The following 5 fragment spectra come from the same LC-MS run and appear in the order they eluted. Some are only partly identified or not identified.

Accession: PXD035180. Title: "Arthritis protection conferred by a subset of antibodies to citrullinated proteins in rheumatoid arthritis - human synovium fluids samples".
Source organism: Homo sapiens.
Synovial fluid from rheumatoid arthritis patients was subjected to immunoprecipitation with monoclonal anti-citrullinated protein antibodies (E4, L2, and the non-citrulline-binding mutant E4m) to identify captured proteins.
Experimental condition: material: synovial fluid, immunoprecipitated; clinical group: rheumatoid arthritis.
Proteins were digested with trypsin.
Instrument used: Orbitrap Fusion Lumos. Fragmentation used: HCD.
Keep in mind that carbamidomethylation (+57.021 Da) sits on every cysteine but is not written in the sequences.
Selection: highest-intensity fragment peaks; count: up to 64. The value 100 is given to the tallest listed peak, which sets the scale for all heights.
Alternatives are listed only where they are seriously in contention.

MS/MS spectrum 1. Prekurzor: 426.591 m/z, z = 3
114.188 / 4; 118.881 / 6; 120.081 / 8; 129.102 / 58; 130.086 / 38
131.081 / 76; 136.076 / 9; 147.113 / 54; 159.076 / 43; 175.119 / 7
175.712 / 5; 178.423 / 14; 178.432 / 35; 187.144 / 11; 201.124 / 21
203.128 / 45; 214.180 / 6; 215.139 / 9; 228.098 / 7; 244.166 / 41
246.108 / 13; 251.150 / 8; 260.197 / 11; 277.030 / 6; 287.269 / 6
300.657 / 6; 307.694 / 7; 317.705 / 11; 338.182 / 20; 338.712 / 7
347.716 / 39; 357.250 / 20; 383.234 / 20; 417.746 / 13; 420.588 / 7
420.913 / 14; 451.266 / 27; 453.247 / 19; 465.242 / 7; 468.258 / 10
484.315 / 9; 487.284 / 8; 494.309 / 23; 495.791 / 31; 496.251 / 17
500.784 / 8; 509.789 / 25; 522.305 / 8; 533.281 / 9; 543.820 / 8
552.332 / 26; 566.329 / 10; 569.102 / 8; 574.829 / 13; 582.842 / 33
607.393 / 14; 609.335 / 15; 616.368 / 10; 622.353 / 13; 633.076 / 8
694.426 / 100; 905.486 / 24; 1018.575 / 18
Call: LTRKYNELLK
Probability: 95%
Mods: none
Calculated mass: 1276.7503 Da
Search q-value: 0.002
Precursor neutral mass: 1276.751 Da
Order taken from the database: R3-Y5, N6-E7
Peaks accounted for:
- y1-H2O, 129.102
- y1-NH3, 130.086
- imm(Y), 136.076
- y1, 147.113
- y3++, 187.144
- b2, 215.139
- y2, 260.197
- precursor-H2O+++, 420.588
- precursor-NH3+++, 420.913
- b7++, 453.247
- y4-H2O, 484.315
- b8-H2O++, 500.784
- b8++, 509.789
- b9++, 566.329
- y9++, 582.842
- y5, 616.368
- b7, 905.486
- b8, 1018.575

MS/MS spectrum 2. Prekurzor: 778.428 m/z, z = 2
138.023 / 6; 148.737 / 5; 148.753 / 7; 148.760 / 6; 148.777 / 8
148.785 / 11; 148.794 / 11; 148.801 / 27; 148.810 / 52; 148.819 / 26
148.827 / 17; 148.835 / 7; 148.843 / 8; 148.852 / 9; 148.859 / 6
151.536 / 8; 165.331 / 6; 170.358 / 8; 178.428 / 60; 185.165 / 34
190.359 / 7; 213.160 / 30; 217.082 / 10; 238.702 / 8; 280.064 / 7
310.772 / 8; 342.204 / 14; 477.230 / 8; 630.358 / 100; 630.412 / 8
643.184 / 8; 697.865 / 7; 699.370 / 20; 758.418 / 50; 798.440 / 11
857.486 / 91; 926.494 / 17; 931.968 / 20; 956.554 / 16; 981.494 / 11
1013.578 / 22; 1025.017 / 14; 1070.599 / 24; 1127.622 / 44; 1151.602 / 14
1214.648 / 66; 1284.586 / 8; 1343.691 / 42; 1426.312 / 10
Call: no peptide assigned
Precursor neutral mass: 1554.841 Da

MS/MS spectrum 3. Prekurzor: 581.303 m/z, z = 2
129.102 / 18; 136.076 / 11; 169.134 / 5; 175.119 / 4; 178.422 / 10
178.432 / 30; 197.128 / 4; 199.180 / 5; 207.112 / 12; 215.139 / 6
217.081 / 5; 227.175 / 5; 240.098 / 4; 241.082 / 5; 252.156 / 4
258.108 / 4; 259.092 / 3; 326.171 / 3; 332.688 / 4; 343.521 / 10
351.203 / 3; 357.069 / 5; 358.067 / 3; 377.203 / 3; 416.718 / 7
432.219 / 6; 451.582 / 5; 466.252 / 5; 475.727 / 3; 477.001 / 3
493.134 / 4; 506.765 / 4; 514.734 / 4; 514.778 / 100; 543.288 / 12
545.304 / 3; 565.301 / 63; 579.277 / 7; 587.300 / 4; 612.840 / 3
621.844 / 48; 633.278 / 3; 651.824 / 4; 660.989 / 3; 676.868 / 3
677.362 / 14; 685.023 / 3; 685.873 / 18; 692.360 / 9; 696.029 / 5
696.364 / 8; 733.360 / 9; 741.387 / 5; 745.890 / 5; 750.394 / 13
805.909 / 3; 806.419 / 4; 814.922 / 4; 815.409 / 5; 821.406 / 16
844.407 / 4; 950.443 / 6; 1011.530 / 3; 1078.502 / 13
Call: not identified
Precursor neutral mass: 1160.591 Da
Some peaks fit a peptide that may have been co-isolated: AYKSELEEQLTPVAEETRAR/4 at m/z 580.80, with y1 175.119, b5 579.277, b6 692.360, b7 821.406, b8 950.443, b9 1078.502

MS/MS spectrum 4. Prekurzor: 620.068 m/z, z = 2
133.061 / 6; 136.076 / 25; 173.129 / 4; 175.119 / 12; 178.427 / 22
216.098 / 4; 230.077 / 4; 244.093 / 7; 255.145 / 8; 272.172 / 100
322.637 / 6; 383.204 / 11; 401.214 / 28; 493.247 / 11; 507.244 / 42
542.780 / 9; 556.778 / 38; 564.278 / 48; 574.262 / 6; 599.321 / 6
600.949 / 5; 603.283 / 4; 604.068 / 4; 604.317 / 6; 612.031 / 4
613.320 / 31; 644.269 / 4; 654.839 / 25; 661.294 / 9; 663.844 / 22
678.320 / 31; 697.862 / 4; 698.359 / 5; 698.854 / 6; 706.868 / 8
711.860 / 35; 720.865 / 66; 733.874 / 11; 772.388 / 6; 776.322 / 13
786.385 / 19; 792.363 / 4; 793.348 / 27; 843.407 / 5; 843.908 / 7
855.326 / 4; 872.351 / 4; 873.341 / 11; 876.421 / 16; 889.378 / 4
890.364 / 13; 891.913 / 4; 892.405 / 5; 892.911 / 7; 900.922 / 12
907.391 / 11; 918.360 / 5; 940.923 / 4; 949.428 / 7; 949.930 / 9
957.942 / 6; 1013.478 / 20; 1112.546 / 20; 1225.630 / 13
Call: no confident match
Precursor neutral mass: 1238.121 Da

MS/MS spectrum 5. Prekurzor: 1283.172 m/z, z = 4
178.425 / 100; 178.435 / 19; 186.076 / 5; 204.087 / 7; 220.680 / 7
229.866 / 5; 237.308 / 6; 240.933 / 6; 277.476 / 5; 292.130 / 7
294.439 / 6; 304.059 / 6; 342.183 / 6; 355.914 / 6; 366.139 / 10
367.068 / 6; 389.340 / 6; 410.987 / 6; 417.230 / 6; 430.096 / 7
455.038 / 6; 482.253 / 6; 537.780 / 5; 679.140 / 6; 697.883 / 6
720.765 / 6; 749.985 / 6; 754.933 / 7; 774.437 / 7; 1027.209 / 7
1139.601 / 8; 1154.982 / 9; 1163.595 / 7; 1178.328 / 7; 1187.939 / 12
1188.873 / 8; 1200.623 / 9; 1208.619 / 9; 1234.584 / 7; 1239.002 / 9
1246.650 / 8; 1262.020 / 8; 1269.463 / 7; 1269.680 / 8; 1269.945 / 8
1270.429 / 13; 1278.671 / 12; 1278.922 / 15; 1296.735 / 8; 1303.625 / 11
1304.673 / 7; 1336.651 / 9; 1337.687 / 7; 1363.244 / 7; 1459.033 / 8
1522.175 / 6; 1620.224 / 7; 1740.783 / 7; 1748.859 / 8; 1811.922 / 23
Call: unknown
Precursor neutral mass: 5128.659 Da